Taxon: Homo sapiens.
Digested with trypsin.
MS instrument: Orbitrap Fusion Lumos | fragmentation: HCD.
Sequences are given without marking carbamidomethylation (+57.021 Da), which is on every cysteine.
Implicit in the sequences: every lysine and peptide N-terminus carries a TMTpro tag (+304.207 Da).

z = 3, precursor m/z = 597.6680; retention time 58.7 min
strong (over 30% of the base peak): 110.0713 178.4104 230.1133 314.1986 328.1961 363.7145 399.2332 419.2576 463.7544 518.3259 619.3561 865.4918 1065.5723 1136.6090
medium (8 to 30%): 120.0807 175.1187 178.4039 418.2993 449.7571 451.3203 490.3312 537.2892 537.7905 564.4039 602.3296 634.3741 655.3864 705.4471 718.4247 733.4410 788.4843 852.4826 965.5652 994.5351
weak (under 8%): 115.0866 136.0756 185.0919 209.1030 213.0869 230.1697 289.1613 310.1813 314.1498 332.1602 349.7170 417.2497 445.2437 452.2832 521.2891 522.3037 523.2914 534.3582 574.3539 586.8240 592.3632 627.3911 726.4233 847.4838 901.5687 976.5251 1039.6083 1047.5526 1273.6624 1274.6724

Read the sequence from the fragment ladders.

The precursor ion (m/z 597.6680, charge 3+) has a neutral mass of 1789.982 Da.

y fragments, read from the C-terminus, starting with one water and one proton (19.018):
y1 175.1187: +156.1009 = R
y ion 522.3037: +347.1850 = unidentified residues
y ion 619.3561: +97.0524 = P
y ion 718.4247: +99.0686 = V
y ion 865.4918: +147.0671 = F
y ion 994.5351: +129.0433 = E
y ion 1065.5723: +71.0372 = A
y ion 1136.6090: +71.0367 = A
y ion 1273.6624: +137.0534 = H
Delta (MH+ - last y): 517.33 = possibly G + R, or N + V, after taking off the terminal +304.21

b series, read from the N-terminus, beginning at a proton (1.007):
b1 419.2576: +418.2503 = N with the terminal +304.21
b2 518.3259: +99.0683 = V
b3 655.3864: +137.0605 = H
b4 726.4233: +71.0369 = A

The steps fix NVHAAEFVP<347.1850>R, where a mass stands for residues that they leave open.

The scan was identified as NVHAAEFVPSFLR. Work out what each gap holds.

The gap of 347.1850 is SFL, calculated 347.185.
Whole peptide: calculated 1789.980 Da, measured 1789.982.

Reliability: 0.99
Peak annotations: 110.0713 [Imm-H], 120.0807 [Imm-F], 175.1187 [y1], 185.0919 [int. PS], 209.1030 [int. HA], 310.1813 [y5(2+)], 314.1498 [int. PSF-18], 328.1961 [b3(2+)], 332.1602 [int. PSF], 363.7145 [b4(2+)], 399.2332 [b5(2+)], 419.2576 [b1], 445.2437 [int. PSFL], 463.7544 [b6(2+)], 490.3312 [a2], 518.3259 [b2], 522.3037 [y4], 537.2892 [b7(2+)], 537.7905 [b7(2+) M+1], 586.8240 [b8(2+)], 602.3296 [y5-17], 619.3561 [y5], 627.3911 [a3], 655.3864 [b3], 718.4247 [y6], 726.4233 [b4], 847.4838 [y7-18], 865.4918 [y7], 976.5251 [y8-18], 994.5351 [y8], 1047.5526 [y9-18], 1065.5723 [y9], 1136.6090 [y10], 1273.6624 [y11], 1274.6724 [y11 M+1]